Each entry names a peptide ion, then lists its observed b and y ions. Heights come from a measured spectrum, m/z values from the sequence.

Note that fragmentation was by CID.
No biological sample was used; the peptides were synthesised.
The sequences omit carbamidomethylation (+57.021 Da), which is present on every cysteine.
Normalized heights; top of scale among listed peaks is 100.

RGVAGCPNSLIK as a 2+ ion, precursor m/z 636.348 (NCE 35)
214.130 (0.3) [b2] / 260.197 (17.7) [y2] / 313.198 (3.5) [b3] / 336.208 (0.3) [y6^2] / 349.674 (1.1) [b7^2] / 373.281 (5.1) [y3] /
384.235 (5.5) [b4] / 406.695 (4.4) [b8^2] / 416.223 (0.3) [y7^2] / 441.257 (51.1) [b5] / 444.734 (0.5) [y8^2] / 450.211 (51.1) [b9^2] /
460.313 (7.0) [y4] / 480.253 (0.3) [y9^2] / 506.753 (7.7) [b10^2] / 558.298 (0.4) [y11^2] / 563.295 (3.0) [b11^2] / 574.356 (1.5) [y5] /
601.287 (46.6) [b6] / 671.409 (13.5) [y6] / 698.340 (1.0) [b7] / 812.383 (15.4) [b8] / 831.439 (2.6) [y7] / 888.461 (3.7) [y8] /
899.415 (30.6) [b9] / 959.498 (2.6) [y9] / 1012.499 (100.0) [b10] / 1058.566 (0.4) [y10] / 1115.588 (6.3) [y11] / 1125.583 (67.8) [b11]

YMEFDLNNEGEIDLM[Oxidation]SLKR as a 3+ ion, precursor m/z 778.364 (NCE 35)
252.169 (0.1) [y4^2] / 295.111 (6.6) [b2] / 303.214 (0.2) [y2] / 382.228 (0.8) [y6^2] / 416.298 (0.4) [y3] / 424.154 (6.0) [b3] /
439.742 (0.7) [y7^2] / 496.284 (0.7) [y8^2] / 503.330 (0.5) [y4] / 560.805 (0.5) [y9^2] / 571.222 (2.7) [b4] / 589.316 (2.3) [y10^2] /
650.365 (1.3) [y5] / 653.837 (2.9) [y11^2] / 686.249 (5.1) [b5] / 710.859 (9.4) [y12^2] / 763.449 (5.4) [y6] / 767.880 (18.3) [y13^2] /
799.333 (2.0) [b6] / 824.422 (20.2) [y14^2] / 878.476 (1.0) [y7] / 881.936 (37.1) [y15^2] / 913.376 (1.0) [b7] / 955.470 (59.4) [y16^2] /
991.560 (0.7) [y8] / 1019.991 (100.0) [y17^2] / 1027.419 (0.7) [b8] / 1079.987 (0.5) [b18^2] / 1085.511 (7.1) [y18^2] / 1120.603 (0.3) [y9] /
1156.462 (0.5) [b9] / 1177.625 (0.7) [y10] / 1213.483 (0.3) [b10] / 1306.667 (0.1) [y11] / 1342.526 (0.5) [b11] / 1420.710 (0.1) [y12] /
1534.753 (0.1) [y13] / 1570.637 (0.1) [b13]

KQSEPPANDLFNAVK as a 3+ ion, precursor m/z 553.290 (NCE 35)
172.600 (0.1) [b3^2] / 216.134 (0.4) [y4^2] / 237.121 (0.1) [b4^2] / 246.181 (4.1) [y2] / 257.161 (0.9) [b2] / 285.648 (2.4) [b5^2] /
289.668 (0.4) [y5^2] / 317.218 (3.3) [y3] / 334.174 (0.1) [b6^2] / 344.193 (1.5) [b3] / 346.211 (4.0) [y6^2] / 403.724 (3.5) [y7^2] /
426.714 (0.3) [b8^2] / 431.261 (17.4) [y4] / 473.235 (42.5) [b4] / 496.264 (2.4) [y9^2] / 540.770 (50.1) [b10^2] / 544.790 (4.1) [y10^2] /
570.288 (14.4) [b5] / 578.330 (100.0) [y5] / 614.304 (7.6) [b11^2] / 657.838 (1.0) [y12^2] / 667.341 (0.2) [b6] / 691.414 (30.3) [y6] /
701.354 (1.5) [y13^2] / 706.844 (8.9) [b13^2] / 738.378 (30.9) [b7] / 756.378 (54.0) [b14^2] / 765.383 (2.1) [y14^2] / 806.441 (24.0) [y7] /
852.421 (2.9) [b8] / 920.484 (20.3) [y8] / 967.448 (7.2) [b9] / 991.521 (4.0) [y9] / 1080.532 (0.4) [b10] / 1088.573 (0.6) [y10] /
1185.626 (0.1) [y11] / 1227.600 (0.1) [b11] / 1314.669 (0.1) [y12] / 1412.680 (0.1) [b13]